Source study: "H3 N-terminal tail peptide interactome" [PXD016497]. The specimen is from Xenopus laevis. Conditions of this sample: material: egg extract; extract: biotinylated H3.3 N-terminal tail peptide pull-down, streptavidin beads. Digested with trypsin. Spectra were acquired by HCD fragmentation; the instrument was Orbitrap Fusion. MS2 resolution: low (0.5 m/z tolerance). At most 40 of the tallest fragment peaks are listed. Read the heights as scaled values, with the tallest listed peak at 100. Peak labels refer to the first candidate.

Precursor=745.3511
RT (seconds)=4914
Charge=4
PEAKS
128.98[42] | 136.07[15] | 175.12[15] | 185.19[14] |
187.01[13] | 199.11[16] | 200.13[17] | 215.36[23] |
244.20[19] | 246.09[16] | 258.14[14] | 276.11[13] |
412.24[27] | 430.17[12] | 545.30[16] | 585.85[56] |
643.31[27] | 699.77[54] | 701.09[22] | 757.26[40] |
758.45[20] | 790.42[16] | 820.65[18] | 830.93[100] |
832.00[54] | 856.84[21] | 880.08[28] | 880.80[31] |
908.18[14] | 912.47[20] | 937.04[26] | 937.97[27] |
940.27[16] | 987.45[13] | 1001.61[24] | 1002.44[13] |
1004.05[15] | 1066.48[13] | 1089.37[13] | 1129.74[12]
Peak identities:
| m/z | ion |
|---|---|
| 175.12 | y1 |
| 430.17 | y3 |
| 545.30 | y4 |
| 585.85 | y9^2 |
| 699.77 | y11^2 |
| 757.26 | y12^2 |
| 830.93 | y13^2 |
| 880.80 | y14^2 |
| 937.04 | y15^2 |
| 1001.61 | y16^2 |
| 246.09 | b3 |
| 412.24 | y3-18 or y6^2 |
| 643.31 | y5-17 or y10^2 |
| 136.07 | immonium Y |
Proposed peptide: SGTFQAQEKELVFDIDMTDYDDVRR (almost certain, 99%)
Mods: none
Calculated mass: 2977.3764 Da
Error: -0.4 ppm
Matched intensity: 48%
Bonds covered: 11 of 24
Precursor neutral mass: 2977.375 Da
Order taken from the database: S1-T3, F4-K9, I15-D16, M17-D21, V23-R24